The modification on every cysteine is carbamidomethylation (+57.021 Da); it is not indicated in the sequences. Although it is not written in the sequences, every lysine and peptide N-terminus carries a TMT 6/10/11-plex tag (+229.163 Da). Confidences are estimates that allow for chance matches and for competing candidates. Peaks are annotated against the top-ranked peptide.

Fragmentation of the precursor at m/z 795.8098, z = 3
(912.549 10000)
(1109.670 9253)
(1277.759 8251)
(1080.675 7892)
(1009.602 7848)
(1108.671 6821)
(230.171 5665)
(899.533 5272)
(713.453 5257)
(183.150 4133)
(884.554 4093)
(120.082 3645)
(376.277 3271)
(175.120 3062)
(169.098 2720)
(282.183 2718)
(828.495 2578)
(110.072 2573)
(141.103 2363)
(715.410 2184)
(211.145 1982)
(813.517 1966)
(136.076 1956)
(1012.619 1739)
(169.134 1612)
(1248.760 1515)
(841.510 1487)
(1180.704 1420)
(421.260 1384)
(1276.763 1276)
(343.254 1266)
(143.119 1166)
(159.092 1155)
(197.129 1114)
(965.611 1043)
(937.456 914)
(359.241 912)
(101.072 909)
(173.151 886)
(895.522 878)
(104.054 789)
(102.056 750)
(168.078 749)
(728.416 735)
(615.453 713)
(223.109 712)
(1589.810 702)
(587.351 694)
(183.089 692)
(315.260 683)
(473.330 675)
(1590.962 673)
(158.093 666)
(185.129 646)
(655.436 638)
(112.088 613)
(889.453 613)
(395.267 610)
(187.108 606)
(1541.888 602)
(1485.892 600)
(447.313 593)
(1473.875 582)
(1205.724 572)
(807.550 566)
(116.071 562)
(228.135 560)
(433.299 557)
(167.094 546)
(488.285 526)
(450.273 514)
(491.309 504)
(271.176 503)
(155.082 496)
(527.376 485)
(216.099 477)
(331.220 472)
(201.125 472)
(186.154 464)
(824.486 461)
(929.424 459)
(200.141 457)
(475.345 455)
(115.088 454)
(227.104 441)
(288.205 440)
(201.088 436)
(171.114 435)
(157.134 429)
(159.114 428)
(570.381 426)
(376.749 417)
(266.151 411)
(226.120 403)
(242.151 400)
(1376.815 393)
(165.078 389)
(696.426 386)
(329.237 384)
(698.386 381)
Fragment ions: [(175.120, "y1"), (288.205, "y2"), (359.241, "y3"), (488.285, "y4"), (587.351, "y5"), (715.410, "y6"), (828.495, "y7"), (899.533, "y8"), (450.273, "y8++"), (1012.619, "y9"), (1109.670, "y10"), (1180.704, "y11"), (1277.759, "y12"), (1473.875, "y14"), (713.453, "b4"), (841.510, "b6"), (421.260, "b6++"), (912.549, "b7"), (1009.602, "b8"), (1108.671, "b9"), (1205.724, "b10"), (1276.763, "b11"), (158.093, "y1-NH3"), (271.176, "y2-NH3"), (698.386, "y6-NH3"), (696.426, "b4-NH3"), (824.486, "b6-NH3"), (895.522, "b7-NH3"), (813.517, "a6"), (884.554, "a7"), (1080.675, "a9"), (1248.760, "a11"), (141.103, "internal AP-CO"), (157.134, "internal IA-CO"), (169.098, "internal AP"), (169.134, "internal PV-CO"), (183.150, "internal PI-CO"), (185.129, "internal IA"), (197.129, "internal PV"), (200.141, "internal QV-CO"), (201.088, "internal EA"), (211.145, "internal PI"), (228.135, "internal QV"), (242.151, "internal IQ"), (266.151, "internal PAP"), (282.183, "internal API"), (395.267, "internal PIAI"), (101.072, "Q immonium"), (102.056, "E immonium"), (112.088, "R-NH3 immonium"), (230.171, "whole tag")]
Proposed peptide: RVLDGAAPVPAPIAIQVEAIR
Posterior probability: 50%
Alternative assignments: RVLDGAAPVPAPLAIQVEAIR 50%
Leucine and isoleucine cannot be told apart here.
Precursor neutral mass: 2384.408 Da

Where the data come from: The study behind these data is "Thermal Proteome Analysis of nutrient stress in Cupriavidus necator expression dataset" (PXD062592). Sample organism: Cupriavidus necator H16. The sample was digested using trypsin. Mass spectrometer used: Q Exactive. The software merged each recognised isotope cluster into one peak at charge 1.